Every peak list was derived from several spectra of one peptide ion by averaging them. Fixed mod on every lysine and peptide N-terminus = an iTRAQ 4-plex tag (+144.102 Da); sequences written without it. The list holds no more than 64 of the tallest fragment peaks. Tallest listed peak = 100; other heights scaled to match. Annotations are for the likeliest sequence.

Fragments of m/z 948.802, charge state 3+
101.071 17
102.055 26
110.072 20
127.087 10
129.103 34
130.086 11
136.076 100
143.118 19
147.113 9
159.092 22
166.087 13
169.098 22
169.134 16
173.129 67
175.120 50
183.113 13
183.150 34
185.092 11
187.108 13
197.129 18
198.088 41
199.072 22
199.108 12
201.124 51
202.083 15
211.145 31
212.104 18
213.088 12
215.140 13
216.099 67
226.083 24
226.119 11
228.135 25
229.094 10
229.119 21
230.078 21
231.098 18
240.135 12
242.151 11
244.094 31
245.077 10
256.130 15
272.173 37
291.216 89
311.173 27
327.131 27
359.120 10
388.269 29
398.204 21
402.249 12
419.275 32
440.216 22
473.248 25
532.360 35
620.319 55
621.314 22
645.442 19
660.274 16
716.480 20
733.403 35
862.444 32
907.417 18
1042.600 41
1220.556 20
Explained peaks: 291.216 = y1 | 419.275 = y2 | 532.360 = y3 | 645.442 = y4 | 716.480 = y5 | 473.248 = b3 | 620.319 = b4 | 733.403 = b5 | 862.444 = b6 | 1220.556 = b9 | 402.249 = y2-17 | 1042.600 = y9-98 | 359.120 = internal NED | 101.071 = immonium Q | 102.055 = immonium E | 621.314 = b4+i
ID: QEAFLENEDLGNSLGS[Phospho]AEALLQK (confidence 95%) or QEAFLENEDLGNS[Phospho]LGSAEALLQK (confidence 5%)
Positional isomers that this scan does not fully resolve.
Modifications: phosphorylation on S16
Monoisotopic mass: 2843.3834 Da
Cleavages seen: 10 of 22

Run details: The sample was obtained from Plasmodium falciparum. Ion dissociation was performed by HCD.